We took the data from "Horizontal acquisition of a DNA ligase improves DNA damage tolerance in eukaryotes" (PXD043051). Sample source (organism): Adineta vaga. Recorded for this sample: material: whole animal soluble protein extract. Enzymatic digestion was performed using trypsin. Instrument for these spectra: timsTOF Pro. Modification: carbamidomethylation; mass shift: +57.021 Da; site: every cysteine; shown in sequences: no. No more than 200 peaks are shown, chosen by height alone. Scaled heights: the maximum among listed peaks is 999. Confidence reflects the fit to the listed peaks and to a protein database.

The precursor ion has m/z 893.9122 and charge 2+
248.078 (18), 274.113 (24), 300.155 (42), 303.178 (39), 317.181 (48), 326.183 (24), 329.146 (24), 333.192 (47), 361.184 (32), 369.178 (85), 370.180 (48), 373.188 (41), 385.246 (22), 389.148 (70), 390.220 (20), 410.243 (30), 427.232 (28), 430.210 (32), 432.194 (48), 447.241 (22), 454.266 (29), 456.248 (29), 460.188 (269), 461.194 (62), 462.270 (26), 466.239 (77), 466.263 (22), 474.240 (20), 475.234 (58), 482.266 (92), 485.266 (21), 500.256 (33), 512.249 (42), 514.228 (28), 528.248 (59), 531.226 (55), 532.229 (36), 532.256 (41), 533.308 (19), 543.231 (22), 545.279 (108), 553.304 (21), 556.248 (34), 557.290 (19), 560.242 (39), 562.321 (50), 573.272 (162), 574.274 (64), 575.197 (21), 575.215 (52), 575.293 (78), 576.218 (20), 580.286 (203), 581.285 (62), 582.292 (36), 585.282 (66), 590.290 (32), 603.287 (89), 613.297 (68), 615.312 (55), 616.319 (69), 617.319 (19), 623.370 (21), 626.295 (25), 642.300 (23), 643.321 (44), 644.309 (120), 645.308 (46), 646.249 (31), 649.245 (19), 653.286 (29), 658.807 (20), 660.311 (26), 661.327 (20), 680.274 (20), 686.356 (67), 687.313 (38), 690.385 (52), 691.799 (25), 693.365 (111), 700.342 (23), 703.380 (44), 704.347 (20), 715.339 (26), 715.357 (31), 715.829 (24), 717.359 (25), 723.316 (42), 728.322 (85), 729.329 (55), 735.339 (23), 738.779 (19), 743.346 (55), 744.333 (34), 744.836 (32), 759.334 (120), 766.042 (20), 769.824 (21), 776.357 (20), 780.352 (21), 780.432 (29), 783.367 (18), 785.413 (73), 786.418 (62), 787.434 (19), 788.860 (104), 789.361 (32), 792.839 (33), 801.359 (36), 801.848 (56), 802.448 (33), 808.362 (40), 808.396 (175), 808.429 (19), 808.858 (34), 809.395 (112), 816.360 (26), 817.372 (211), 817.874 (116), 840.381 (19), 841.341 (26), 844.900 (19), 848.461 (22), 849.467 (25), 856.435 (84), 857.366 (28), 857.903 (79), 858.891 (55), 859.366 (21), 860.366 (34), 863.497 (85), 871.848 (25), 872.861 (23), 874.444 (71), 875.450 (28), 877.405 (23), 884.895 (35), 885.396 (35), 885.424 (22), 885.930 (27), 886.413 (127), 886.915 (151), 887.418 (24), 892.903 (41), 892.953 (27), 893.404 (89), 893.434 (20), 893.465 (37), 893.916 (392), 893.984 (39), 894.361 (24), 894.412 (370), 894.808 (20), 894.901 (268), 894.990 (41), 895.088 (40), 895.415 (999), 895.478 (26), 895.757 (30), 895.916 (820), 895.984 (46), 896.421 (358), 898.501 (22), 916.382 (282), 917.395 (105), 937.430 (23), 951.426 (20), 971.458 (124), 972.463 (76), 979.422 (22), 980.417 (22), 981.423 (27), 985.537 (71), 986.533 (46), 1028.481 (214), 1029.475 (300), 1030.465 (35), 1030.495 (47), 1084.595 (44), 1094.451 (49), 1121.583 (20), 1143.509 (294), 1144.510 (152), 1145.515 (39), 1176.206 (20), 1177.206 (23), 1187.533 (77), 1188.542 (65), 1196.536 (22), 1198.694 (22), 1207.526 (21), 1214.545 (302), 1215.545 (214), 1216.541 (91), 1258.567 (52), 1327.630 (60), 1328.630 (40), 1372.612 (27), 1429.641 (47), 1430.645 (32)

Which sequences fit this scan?
1. ALDCLADGYDINYGAR [high]

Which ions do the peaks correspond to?
b3	300.155
y3	303.178
internal LDC	389.148
a4	432.194
b4	460.188
b4 13C	461.194
y4	466.239
a5	545.279
b5	573.272
b5 13C	574.274
y5	580.286
y5 13C	581.285
y5 13C2	582.292
b6-H2O	626.295
b6	644.309
b6 13C	645.308
y6	693.365
y13-H2O++	735.339
y13++	744.333
y13++ 13C	744.836
b7	759.334
y14-H2O++	792.839
y14++	801.848
y7	808.396
y7 13C	809.395
b8	816.360
p-H2O++	884.895
p-H2O++ 13C	885.396
a9	951.426
y8	971.458
y8 13C	972.463
b9	979.422
b9 13C	980.417
b9 13C2	981.423
y9	1028.481
b10	1094.451
y10	1143.509
y10 13C	1144.510
y10 13C2	1145.515
y11-H2O	1196.536
b11	1207.526
y11	1214.545
y11 13C	1215.545
y11 13C2	1216.541
y12	1327.630
y12 13C	1328.630

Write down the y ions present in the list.
y3, y4, y5, y6, y7, y8, y9, y10, y11, y12, y13 and y14.

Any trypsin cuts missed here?
Missed cleavages: none.

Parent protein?
Caseinolytic peptidase B-like protein (XAT740_LOCUS23830, A0A814WWX7, Adineta ricciae), residues 518 to 533 (shared; other genes: 10).

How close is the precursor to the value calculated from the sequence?
Referenced to the computed m/z of 893.9069, the error is +6.0 ppm.